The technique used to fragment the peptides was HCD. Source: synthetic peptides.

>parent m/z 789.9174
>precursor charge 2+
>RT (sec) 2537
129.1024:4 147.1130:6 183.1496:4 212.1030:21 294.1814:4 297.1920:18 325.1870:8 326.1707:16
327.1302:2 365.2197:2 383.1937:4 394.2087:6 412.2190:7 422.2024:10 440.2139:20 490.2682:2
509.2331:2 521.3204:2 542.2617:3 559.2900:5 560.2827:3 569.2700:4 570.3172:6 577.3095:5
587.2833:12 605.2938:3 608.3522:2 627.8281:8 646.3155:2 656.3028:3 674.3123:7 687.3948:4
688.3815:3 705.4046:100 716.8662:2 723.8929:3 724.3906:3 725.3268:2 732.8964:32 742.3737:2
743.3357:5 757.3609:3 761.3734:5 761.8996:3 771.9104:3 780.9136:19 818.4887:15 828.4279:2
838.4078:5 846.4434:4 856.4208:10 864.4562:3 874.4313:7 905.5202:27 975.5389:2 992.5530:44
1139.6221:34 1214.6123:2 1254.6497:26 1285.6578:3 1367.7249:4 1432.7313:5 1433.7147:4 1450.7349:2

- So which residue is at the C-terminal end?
  K = lysine.

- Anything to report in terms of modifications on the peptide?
  No, there is none to report.

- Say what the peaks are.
  129.1024 [y1-H2O]; 147.1130 [y1]; 212.1030 [b3]; 294.1814 [y2]; 297.1920 [a4]; 325.1870 [b4]; 326.1707 [int PLD]; 365.2197 [y3]; 383.1937 [int GPLD]; 412.2190 [a5]; 422.2024 [b5-H2O]; 440.2139 [b5]; 521.3204 [y4]; 559.2900 [a6]; 569.2700 [b6-H2O]; 570.3172 [y10^2]; 587.2833 [b6]; 608.3522 [y5]; 627.8281 [y11^2]; 646.3155 [a7]; 656.3028 [b7-H2O]; 674.3123 [b7]; 687.3948 [y6-H2O]; 688.3815 [y6-NH3]; 705.4046 [y6]; 716.8662 [b14^2]; 723.8929 [y13-H2O^2]; 724.3906 [y13-H2O^2+i]; 732.8964 [y13^2]; 743.3357 [b8-H2O]; 780.9136 [parent-H2O^2]; 818.4887 [y7]; 856.4208 [b9-H2O]; 874.4313 [b9]; 905.5202 [y8]; 992.5530 [y9]; 1139.6221 [y10]; 1214.6123 [b12]; 1254.6497 [y11]; 1285.6578 [b13]; 1367.7249 [y12]; 1432.7313 [b14]

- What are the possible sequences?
  - GGPLDFSSIPSRAFK | firm, 99%

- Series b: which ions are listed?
  b3, b4, b5, b6, b7, b9, b12, b13 and b14.